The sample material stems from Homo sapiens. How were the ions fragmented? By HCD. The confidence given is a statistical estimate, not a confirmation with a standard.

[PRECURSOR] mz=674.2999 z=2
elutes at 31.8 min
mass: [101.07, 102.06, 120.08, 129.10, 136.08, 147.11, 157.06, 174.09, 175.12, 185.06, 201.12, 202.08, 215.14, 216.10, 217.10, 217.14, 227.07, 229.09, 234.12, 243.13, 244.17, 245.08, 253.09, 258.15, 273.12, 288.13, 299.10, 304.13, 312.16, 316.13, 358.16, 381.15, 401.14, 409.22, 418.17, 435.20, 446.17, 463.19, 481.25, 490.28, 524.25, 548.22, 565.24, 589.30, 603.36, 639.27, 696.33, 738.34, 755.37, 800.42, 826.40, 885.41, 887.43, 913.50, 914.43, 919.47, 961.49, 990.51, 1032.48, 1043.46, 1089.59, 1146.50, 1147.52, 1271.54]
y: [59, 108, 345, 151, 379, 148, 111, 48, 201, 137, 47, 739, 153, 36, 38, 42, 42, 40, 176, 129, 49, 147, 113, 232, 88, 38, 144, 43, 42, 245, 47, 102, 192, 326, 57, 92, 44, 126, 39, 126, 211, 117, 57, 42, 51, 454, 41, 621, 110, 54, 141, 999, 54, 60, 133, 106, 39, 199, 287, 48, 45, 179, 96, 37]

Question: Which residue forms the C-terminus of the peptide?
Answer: That is arginine (R).

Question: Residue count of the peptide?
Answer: It has 11 residues.

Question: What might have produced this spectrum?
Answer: {"SNNFFVDDYAR": "secure, 99%"}

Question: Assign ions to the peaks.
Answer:
120.08 → imm F
136.08 → imm Y
174.09 → a2
175.12 → y1
185.06 → b2-NH3
202.08 → b2
229.09 → internal-NN
288.13 → a3
299.10 → b3-NH3
316.13 → b3
409.22 → y3
435.20 → a4
446.17 → b4-NH3
463.19 → b4
524.25 → y4
639.27 → y5
738.34 → y6
885.41 → y7
1032.48 → y8

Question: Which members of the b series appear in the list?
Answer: b2, b3 and b4.

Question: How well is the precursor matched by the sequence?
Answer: Theoretical m/z 674.3018; mass error -2.9 ppm.

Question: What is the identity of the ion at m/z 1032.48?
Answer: The ion observed at m/z 1032.48 is y8. It represents the last 8 residues (FFVDDYAR), charge 1+.

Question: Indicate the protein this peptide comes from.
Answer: UDP-glucose:glycoprotein glucosyltransferase 1 (UGGT1, Q9NYU2), residues 712 to 722.